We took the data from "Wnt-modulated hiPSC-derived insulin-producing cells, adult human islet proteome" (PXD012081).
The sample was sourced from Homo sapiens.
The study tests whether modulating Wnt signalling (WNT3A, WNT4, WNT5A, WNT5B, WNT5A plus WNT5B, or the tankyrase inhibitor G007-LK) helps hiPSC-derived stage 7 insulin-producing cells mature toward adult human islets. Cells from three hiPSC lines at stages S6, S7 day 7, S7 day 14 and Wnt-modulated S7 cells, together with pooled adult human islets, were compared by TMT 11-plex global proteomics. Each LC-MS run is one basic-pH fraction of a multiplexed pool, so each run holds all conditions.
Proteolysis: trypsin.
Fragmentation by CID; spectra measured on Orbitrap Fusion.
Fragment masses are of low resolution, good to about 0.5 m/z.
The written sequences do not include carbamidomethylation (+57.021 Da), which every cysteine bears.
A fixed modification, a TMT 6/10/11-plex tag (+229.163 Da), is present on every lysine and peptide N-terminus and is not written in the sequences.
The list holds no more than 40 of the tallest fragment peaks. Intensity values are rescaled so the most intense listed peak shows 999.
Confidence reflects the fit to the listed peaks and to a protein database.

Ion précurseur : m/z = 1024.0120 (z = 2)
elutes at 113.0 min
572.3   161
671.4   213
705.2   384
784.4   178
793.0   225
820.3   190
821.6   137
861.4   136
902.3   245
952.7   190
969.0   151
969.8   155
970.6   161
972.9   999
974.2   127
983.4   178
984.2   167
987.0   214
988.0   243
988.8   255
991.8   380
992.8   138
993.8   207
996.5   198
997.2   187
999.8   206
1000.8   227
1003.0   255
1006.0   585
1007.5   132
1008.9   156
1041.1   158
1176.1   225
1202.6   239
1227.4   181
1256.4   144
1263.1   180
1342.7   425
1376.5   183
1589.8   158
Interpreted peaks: 572.3 (b3) | 671.4 (b4) | 705.2 (y6) | 784.4 (b5) | 820.3 (y7) | 1006.0 (y9) | 1227.4 (b10) | 1342.7 (b11) | 1376.5 (y13) | 1589.8 (y15)
What it could be:
1) VENVLSGLGEDASNEER [99%]
Modifications: only the fixed ones
Calculated monoisotopic mass: 2046.0068 Da
Error: +1.3 ppm
Explained intensity: 29%
Bonds covered: 7 of 16
From protein: Protein Shroom3 (SHROOM3, Q8TF72)
Species: Homo sapiens
Observed mass: 2046.009 Da
Order not shown by the fragments: V1-E2, S6-L8, G9-E10, A12-R17